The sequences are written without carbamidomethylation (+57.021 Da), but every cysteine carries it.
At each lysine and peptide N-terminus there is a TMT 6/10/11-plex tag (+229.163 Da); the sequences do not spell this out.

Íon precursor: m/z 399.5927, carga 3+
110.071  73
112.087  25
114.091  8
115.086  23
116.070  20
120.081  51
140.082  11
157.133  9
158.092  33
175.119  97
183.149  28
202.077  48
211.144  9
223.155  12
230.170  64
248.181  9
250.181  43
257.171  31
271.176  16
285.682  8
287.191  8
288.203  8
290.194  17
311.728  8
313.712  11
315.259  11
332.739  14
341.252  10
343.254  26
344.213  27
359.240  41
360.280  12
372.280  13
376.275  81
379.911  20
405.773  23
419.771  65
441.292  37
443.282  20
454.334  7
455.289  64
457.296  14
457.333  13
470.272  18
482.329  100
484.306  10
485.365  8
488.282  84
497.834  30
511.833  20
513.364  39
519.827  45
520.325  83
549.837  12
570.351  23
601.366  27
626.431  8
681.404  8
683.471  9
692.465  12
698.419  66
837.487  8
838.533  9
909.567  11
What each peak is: 482.329 is b2-NH3, 175.119 is y1, 488.282 is y4, 698.419 is y6, 419.771 is b5++, 230.170 is intact tag, 455.289 is b6++, 250.181 is b2++, 359.240 is y3, 158.092 is y1-NH3, 183.149 is int(PI-CO), 601.366 is y5, 343.254 is b1, 112.087 is imm R-NH3, 511.833 is b7++, 470.272 is y4-H2O, 290.194 is b3-NH3++, 271.176 is y2-NH3, 692.465 is b4-NH3, 315.259 is a1, 909.567 is b6, 838.533 is b5, 211.144 is int(PI), 837.487 is y7-NH3, 288.203 is y2
Rank 1: IRPIEALR
How sure: almost certain, 99%
Competing matches: nothing close
Modified residues: only the fixed ones
Formula: C51[13C]4H98N15[15N]O13
Calculated monoisotopic mass: 1195.7604 Da
Precursor mass error: -3.4 ppm
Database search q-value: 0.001
Measured neutral mass: 1195.756 Da

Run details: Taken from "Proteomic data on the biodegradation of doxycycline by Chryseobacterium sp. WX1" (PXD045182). The sample was taken from Chryseobacterium sp. P567. Conditions of this sample: strain: WX1; material: cells; time: 24 h; medium: doxycycline degradation medium. Protein digestion was performed with trypsin. Acquisition: HCD on Orbitrap Exploris 480.